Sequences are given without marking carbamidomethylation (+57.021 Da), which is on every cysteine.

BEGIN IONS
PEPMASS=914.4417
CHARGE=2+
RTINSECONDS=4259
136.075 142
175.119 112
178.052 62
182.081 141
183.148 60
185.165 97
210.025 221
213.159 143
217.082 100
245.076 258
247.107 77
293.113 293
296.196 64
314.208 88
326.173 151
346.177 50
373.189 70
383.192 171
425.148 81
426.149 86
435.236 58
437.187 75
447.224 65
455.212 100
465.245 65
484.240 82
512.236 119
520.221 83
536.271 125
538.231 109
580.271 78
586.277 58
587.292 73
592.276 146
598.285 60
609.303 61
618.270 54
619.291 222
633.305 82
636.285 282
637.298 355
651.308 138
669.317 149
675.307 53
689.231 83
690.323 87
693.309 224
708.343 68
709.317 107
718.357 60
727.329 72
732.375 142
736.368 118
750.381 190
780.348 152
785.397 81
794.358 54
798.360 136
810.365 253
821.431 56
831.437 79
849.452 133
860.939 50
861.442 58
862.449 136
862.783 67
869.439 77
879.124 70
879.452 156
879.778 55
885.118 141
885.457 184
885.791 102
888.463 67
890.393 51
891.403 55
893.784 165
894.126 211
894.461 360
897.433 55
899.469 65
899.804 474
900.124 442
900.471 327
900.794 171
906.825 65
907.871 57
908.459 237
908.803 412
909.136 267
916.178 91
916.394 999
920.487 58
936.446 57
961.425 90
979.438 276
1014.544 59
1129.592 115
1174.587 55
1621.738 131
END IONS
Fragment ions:
- y1, 182.081
- y3, 426.149
- y5, 636.285
- y6, 693.309
- y7, 794.358
- y10, 979.438
- b2, 213.159
- b3, 314.208
- b5, 637.298
- b6, 750.381
- b7, 849.452
- b8, 920.487
- y2-H2O, 293.113
- y5-H2O, 618.270
- y6-H2O, 675.307
- y9-H2O, 890.393
- y10-H2O, 961.425
- b3-H2O, 296.196
- b5-H2O, 619.291
- b6-H2O, 732.375
- b7-H2O, 831.437
- b12-H2O, 1174.587
- a2, 185.165
- a5, 609.303
- int(PLD), 326.173
- int(CLV), 373.189
- int(GPLD), 383.192
- int(TYC), 425.148
- int(YCL), 437.187
- int(PLDE), 455.212
- int(TYCL), 538.231
- Y immonium, 136.075
- y9-H2O 13C, 891.403
Sequence: IVTYCLVAGGTGPLDEY
Chance of being right: 0.99
Modifications: only the fixed ones | Molecular formula: C82H126N18O27S | Theoretical neutral mass: 1826.8761 Da | Intensity explained: 31% | From protein: C-phycocyanin alpha subunit (cpcA, Q54715) | Residues: 94-110 | Species: Synechocystis sp. | Precursor neutral mass: 1826.869 Da | Specificity: one end was not made by the enzyme | Order not shown by the fragments: I1-V2, Y4-C5, P13-L14, D15-E16

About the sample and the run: Sampled organism(s): Synechocystis sp. PCC 6803 substr. GT-S. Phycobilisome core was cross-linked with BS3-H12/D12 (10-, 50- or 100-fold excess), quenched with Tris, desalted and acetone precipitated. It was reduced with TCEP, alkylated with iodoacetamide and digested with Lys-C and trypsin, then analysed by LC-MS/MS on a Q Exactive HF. Sample conditions: treatment: BS3 chemical cross-linking. The peptides result from digestion with trypsin. Which instrument? Q Exactive HF.